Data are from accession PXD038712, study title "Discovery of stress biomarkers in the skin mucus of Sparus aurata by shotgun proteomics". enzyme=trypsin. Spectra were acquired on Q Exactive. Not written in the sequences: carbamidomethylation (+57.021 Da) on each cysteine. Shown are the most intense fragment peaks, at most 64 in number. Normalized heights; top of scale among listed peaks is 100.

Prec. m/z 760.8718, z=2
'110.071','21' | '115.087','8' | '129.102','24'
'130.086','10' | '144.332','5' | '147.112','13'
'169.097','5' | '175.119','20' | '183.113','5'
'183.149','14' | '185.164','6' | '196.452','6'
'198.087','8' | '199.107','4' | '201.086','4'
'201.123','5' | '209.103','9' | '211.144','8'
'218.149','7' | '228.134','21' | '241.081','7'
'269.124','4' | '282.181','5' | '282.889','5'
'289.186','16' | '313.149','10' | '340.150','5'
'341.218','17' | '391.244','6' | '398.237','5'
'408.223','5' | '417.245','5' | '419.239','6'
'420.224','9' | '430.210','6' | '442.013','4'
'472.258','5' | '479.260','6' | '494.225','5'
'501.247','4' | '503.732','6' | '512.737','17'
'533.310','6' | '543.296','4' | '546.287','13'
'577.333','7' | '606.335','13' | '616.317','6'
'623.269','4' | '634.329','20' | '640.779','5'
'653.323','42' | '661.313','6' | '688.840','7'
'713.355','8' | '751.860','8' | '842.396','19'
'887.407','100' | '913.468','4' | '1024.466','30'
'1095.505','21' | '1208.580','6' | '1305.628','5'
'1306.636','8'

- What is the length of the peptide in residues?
  Residues: 14.

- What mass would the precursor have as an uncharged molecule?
  1519.729 Da, obtained as 2 × (m/z − 1.00728).

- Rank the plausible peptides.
  #1 GSAPIAHPEDELER, probability 0.99

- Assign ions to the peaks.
  887.407: y7+, 653.323: y11++, 1024.466: y8+, 110.071: Imm-H, 1095.505: y9+, 175.119: y1+, 634.329: b7+, 512.737: y8++, 183.149: int(PI-CO), 546.287: y4+, 606.335: a7+, 313.149: b4+, 209.103: int(AH), 198.087: b3-H2O+, 751.860: parent-H2O++, 211.144: int(PI), 1306.636: y11+ isotope, 688.840: y12++, 616.317: b7-H2O+, 503.732: y8-H2O++, 479.260: b6-H2O+, 661.313: y5+, 1208.580: y10+, 419.239: int(PIAH), 169.097: int(AP), 282.181: int(API), 408.223: b5-H2O+, 1305.628: y11+, 417.245: y3+

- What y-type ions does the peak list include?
  y1, y3, y4, y5, y7, y8, y9, y10, y11 and y12.

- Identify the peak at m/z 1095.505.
  m/z 1095.505 = y9+; the last 9 residues (AHPEDELER), charge 1+.

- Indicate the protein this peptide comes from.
  LIM domain containing preferred translocation partner in lipoma (LPP, A0A671UR65), residues 335 to 348.

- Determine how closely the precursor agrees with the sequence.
  +1.6 ppm, based on a calculated m/z of 760.8706.